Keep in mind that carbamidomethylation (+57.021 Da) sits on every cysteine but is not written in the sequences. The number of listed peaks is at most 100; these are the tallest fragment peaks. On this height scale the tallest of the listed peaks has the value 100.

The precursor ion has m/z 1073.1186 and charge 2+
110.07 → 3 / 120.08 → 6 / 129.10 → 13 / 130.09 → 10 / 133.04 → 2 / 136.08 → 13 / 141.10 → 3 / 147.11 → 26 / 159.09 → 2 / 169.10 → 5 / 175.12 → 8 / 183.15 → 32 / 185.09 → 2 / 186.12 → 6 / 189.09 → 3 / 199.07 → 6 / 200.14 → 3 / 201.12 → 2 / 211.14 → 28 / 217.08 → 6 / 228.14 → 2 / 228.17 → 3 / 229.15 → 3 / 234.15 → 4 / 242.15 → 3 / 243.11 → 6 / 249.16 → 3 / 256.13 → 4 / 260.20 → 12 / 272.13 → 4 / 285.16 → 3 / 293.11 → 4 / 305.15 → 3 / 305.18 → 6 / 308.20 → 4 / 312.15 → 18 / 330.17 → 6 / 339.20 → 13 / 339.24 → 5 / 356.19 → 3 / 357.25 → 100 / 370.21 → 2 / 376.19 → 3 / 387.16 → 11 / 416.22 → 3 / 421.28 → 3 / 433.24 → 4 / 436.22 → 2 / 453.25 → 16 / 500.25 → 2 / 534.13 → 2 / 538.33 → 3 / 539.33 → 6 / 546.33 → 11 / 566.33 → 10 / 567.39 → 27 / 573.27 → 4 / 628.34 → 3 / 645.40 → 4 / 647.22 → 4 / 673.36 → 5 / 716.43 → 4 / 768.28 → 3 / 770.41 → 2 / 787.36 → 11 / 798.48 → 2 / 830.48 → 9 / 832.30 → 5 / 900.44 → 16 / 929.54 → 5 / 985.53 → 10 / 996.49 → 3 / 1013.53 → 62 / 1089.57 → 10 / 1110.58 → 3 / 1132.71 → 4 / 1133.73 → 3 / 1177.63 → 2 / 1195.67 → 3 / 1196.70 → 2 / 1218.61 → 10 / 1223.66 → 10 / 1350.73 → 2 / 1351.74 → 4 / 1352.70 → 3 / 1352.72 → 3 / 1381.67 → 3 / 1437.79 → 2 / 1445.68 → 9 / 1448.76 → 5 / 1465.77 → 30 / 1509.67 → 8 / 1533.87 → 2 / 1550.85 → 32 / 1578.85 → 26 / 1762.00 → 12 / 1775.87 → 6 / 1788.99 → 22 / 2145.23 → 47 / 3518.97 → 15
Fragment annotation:
| m/z | ion |
|---|---|
| 147.11 | y1 +K |
| 260.20 | y2 +L |
| 357.25 | y3 +P |
| 567.39 | y5 +PI |
| 1132.71 | y10 |
| 272.13 | b2 +RD |
| 387.16 | b3 +D |
| 500.25 | b4 +L |
| 787.36 | b7 +TGE |
| 900.44 | b8 +I |
| 1013.53 | b9 +L |
| 1110.58 | b10 +P |
| 1223.66 | b11 +I |
| 1465.77 | b13 +QN |
| 1578.85 | b14 +I |
| 1788.99 | b16 +PI |
| 129.10 | y1-H2O |
| 130.09 | y1-NH3 |
| 339.24 | y3-H2O |
| 996.49 | b9-NH3 |
| 985.53 | a9 |
| 1195.67 | a11 |
| 1550.85 | a14 |
| 2145.23 | precursor |
| 183.15 | int LP-CO |
| 200.14 | int NI-CO |
| 211.14 | int LP |
| 228.14 | int NI |
| 242.15 | int IQ |
| 243.11 | int QN |
| 308.20 | int PIP |
| 312.15 | int DLT-H2O |
| 330.17 | int DLT |
| 339.20 | int PIQ |
| 356.19 | int IQN |
| 421.28 | int IPIP |
| 453.25 | int PIQN |
| 566.33 | int PIQNI |
| 1133.73 | y10 iso1 |
Best candidate: RDDLTGEILPIQNIPIPLK (0.99)
Modified residues: none
Monoisotopic mass: 2144.2205 Da
Error: +1.0 ppm
Explained intensity: 69%
Cleavages seen: 13 of 18
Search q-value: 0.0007
Stretches of unproven order: R1-D2, T5-E7, Q12-N13, P15-I16

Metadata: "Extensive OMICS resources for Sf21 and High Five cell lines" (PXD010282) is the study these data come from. Species in the dataset: Spodoptera frugiperda and Trichoplusia ni. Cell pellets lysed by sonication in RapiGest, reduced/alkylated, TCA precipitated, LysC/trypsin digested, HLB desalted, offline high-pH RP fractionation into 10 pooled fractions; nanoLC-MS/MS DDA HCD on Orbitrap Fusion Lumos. The sample: strain: Sf21; material: cells; extract: tryptic peptides, high pH reversed-phase prefractionated; method: MaxQuant Andromeda peak list, HCD FTMS. enzyme=trypsin. Fragment m/z values are singly charged equivalents where a charge could be assigned, and as recorded otherwise.